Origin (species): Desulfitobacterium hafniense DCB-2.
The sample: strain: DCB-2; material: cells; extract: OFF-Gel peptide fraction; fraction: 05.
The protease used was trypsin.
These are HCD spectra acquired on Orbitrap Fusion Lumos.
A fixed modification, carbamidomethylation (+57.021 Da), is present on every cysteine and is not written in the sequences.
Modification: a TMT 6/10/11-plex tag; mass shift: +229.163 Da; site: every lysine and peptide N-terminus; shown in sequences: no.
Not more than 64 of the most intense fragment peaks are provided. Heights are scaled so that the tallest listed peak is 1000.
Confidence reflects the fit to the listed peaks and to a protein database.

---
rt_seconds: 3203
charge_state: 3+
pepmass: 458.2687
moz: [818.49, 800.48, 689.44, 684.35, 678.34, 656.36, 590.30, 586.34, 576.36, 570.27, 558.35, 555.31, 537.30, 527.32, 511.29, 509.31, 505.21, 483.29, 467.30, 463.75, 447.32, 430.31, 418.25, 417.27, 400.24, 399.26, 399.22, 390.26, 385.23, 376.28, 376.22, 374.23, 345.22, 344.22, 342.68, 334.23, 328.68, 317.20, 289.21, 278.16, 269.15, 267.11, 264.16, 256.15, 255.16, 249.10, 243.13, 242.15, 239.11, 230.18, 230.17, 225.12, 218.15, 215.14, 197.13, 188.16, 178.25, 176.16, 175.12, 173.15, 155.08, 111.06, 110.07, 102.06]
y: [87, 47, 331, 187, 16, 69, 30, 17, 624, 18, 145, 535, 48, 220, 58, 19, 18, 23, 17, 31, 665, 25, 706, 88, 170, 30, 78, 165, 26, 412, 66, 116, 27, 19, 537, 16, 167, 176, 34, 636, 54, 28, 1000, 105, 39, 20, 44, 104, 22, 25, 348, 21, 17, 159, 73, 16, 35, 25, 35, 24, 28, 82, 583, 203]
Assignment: STHELEAK 0.99
Modifications: only the fixed ones; Formula: C54[13C]8H103N13[15N]2O19; Calculated mass: 1371.7764 Da; Mass error: +5.7 ppm; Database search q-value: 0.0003
Labelled peaks:
102.06: Imm-E
110.07: Imm-H
215.14: internal EL-CO
225.12: internal EL-H2O
230.17: cleaved tag
239.11: internal TH
243.13: internal EL
249.10: internal HE-H2O
267.11: internal HE
269.15: b3-H2O++
278.16: b3++
289.21: a1
317.20: b1
342.68: b4++
376.28: y1
390.26: a2
399.22: b5++
400.24: b2-H2O
418.25: b2
447.32: y2
463.75: b6++
527.32: a3
537.30: b3-H2O
555.31: b3
558.35: y3-H2O
576.36: y3
656.36: a4
684.35: b4
689.44: y4
800.48: y5-H2O
818.49: y5